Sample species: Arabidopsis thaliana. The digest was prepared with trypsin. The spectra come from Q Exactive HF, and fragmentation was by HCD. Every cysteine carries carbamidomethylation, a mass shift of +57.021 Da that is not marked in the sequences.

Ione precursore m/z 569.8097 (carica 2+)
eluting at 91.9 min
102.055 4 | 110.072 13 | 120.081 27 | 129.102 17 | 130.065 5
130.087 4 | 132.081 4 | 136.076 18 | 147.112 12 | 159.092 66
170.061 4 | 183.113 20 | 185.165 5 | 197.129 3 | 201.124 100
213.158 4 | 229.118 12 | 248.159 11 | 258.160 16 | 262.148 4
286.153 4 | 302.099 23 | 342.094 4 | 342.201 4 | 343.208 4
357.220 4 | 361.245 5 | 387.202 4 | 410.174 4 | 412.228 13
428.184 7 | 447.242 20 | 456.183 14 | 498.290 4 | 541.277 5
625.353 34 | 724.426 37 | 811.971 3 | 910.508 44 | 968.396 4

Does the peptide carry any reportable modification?
None to report.

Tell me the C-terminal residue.
That is lysine (K).

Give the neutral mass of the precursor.
By the relation M = (m/z − 1.00728) × 2, M is 1137.605 Da.

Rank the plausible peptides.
{"DIWVTYLTK": "99%"}

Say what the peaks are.
y1 at 147.11 | y2 at 248.16 | y3 at 361.25 | y5 at 625.35 | y6 at 724.43 | y7 at 910.51 | b2 at 229.12 | y1-H2O at 129.10 | y1-NH3 at 130.09 | y7-NH3²⁺ at 447.24 | a2 at 201.12 | a3 at 387.20 | internal WV-CO at 258.16 | internal WV at 286.15 | Imm-Y at 136.08 | Imm-W at 159.09

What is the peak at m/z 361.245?
m/z 361.245 = y3; the last 3 residues (LTK), charge 1+.

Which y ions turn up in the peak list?
y1, y2, y3, y5, y6 and y7.